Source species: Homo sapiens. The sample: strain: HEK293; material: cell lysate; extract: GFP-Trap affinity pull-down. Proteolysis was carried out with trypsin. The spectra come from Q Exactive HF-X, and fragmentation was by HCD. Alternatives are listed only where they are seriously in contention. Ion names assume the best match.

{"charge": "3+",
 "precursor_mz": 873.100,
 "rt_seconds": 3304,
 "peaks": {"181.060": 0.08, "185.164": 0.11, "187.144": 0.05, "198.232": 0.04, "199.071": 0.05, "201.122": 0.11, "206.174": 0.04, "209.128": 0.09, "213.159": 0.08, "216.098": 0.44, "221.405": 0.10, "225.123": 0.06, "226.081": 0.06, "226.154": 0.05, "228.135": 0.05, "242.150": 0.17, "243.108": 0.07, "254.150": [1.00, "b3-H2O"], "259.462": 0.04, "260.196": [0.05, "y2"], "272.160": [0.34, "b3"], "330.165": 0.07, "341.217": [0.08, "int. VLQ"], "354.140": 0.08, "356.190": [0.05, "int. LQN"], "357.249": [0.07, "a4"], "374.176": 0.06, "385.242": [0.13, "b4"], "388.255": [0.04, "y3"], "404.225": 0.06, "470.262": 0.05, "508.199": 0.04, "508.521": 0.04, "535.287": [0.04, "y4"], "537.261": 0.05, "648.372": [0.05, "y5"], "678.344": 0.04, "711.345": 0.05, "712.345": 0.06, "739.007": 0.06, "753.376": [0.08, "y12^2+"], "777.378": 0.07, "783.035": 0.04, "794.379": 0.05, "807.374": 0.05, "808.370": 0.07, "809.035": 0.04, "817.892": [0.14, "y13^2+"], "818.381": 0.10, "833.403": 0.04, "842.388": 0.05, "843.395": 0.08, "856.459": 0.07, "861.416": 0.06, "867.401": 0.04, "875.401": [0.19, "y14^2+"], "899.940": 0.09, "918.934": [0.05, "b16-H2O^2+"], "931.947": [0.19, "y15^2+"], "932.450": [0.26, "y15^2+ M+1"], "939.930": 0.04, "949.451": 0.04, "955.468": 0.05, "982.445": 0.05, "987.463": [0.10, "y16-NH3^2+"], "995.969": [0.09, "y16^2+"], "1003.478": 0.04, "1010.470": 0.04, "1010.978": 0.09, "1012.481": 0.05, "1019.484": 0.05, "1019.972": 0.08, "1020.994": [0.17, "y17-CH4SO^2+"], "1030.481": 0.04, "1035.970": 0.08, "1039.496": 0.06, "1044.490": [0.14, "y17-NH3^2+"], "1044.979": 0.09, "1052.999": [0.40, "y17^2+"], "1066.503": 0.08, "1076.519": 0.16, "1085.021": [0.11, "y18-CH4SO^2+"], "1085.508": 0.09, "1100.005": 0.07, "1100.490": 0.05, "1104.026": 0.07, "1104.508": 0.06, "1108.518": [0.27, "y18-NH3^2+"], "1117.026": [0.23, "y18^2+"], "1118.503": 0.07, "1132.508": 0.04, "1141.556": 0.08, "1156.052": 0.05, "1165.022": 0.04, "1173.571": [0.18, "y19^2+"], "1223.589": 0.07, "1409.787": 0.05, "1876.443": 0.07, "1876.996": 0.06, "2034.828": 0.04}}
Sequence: ATVLQNQLDESQQERNDLM(+15.99)QLK, very high, 99%
Mods: oxidation on M19
Calculated monoisotopic mass: 2616.2813 Da
Explained intensity: 46%
Bonds covered: 12 of 21
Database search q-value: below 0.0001
Protein match: Calcium-binding and coiled-coil domain-containing protein 1 (CALCOCO1, Q9P1Z2)
Protein positions: 146-167
Protein's organism: Homo sapiens
Precursor neutral mass: 2616.278 Da